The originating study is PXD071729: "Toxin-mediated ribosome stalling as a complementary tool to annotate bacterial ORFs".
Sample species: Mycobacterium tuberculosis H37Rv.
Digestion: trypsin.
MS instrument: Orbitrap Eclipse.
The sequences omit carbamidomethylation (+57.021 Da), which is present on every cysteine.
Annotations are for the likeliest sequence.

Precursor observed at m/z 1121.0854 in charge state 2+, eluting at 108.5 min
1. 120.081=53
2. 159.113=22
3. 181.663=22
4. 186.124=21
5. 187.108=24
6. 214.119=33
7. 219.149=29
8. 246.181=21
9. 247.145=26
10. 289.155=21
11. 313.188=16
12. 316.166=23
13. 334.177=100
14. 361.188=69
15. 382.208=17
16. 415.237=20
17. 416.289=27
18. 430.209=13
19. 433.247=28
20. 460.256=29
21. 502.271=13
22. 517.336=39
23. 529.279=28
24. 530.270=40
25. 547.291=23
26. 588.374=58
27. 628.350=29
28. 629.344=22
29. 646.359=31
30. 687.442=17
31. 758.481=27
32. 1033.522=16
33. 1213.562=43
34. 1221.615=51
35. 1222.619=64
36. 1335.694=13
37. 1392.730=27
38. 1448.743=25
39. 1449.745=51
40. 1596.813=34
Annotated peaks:
120.081,imm(F)
159.113,a2
186.124,VN-CO internal
187.108,b2
214.119,VN internal
219.149,VF-CO internal
246.181,y2
247.145,VF internal
313.188,VNV internal
316.166,b3-H2O
334.177,b3
361.188,FVN internal
415.237,b4-H2O
416.289,y4
433.247,b4
460.256,VFVN internal
517.336,y5
529.279,b5-H2O
530.270,b5-NH3
547.291,b5
588.374,y6
628.350,b6-H2O
646.359,b6
687.442,y7
758.481,y8
1221.615,y12
1222.619,y12 isotope
1448.743,y15
Peptide matches: {"SVFVNVFGGITSCDAVATGIVK": 0.99}
PTMs: only the fixed ones
Molecular formula: C100H161N25O31S
Mass error: +2.3 ppm
From protein: Succinate--CoA ligase [ADP-forming] subunit beta (sucC, P9WGC5)
Protein's organism: Mycobacterium tuberculosis
Observed mass: 2240.156 Da
Residues the ladder does not order: S1-V2, G8-I10, T11-D14, G19-I20, V21-K22